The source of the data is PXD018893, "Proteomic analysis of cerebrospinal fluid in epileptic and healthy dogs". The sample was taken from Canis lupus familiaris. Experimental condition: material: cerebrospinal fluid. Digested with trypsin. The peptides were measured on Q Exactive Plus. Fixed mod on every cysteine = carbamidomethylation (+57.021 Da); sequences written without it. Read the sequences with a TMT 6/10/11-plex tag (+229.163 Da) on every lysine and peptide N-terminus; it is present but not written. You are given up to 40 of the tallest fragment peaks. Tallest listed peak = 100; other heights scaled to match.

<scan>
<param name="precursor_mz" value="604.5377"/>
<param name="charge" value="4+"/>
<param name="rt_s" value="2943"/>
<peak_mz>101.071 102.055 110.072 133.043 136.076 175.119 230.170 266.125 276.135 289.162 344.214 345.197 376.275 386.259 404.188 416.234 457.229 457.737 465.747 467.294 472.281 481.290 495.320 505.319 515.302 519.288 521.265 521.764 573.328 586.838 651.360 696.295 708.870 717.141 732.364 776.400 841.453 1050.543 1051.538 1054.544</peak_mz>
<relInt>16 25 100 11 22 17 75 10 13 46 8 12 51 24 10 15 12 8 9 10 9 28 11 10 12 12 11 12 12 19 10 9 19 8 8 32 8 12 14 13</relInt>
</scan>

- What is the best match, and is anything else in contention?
  KAESSPNEDESSYEN[+0.9840]NR
Match confidence: very likely, 95%

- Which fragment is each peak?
  175.12 y1
289.16 y2
404.19 y3
696.30 y5
481.29 b5^2
586.84 b7^2
651.36 b8^2
708.87 b9^2
472.28 b5-18^2
102.06 imm(E)
136.08 imm(Y)
230.17 cleaved tag

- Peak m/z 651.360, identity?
  m/z 651.360 is b8^2: the first 8 residues (KAESSPNE), charge 2+.

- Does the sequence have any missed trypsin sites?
  1 left uncut: after K1.